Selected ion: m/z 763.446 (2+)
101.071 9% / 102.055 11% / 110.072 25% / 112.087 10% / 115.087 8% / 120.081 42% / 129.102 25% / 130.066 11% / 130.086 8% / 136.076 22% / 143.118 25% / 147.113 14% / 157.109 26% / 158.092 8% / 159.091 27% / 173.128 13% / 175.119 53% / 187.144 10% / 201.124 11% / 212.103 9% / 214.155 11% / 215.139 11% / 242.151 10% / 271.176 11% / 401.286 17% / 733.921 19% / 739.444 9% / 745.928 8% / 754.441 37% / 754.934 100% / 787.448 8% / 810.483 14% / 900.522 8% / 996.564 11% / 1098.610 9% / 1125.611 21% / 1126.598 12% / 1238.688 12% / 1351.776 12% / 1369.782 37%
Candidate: RPSATLIAWELLR, confident
Modifications: none
Molecular formula: C70H116N20O18
Matched intensity: 61%
Bonds covered: 8 of 12
Protein's organism: Homo sapiens
Observed mass: 1524.877 Da
Ion assignments: prec-NH3²⁺ = 754.934, y1 = 175.119, prec-H2O²⁺ = 754.441, y12 = 1369.782, immonium W = 159.091, y1-H2O = 157.109, b10 = 1125.611, y3 = 401.286, b8 = 810.483, b12 = 1351.776, b11 = 1238.688, immonium E = 102.055, b9 = 996.564, internal TL = 215.139, y2-NH3 = 271.176, internal TL-CO = 187.144, immonium R-NH3 = 112.087, b7 = 739.444, y1-NH3 = 158.092, y6 = 787.448, y7 = 900.522

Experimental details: The sample material stems from Homo sapiens. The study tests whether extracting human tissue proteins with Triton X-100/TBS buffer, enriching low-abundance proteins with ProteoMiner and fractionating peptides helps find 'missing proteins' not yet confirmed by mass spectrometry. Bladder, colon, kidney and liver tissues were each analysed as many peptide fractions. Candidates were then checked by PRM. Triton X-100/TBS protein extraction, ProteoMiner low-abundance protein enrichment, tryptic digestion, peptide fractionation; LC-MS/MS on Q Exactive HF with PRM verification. Sample conditions: material: liver tissue; method: LC-MS/MS, Q Exactive HF. Protease used: trypsin. The fragments were produced by HCD.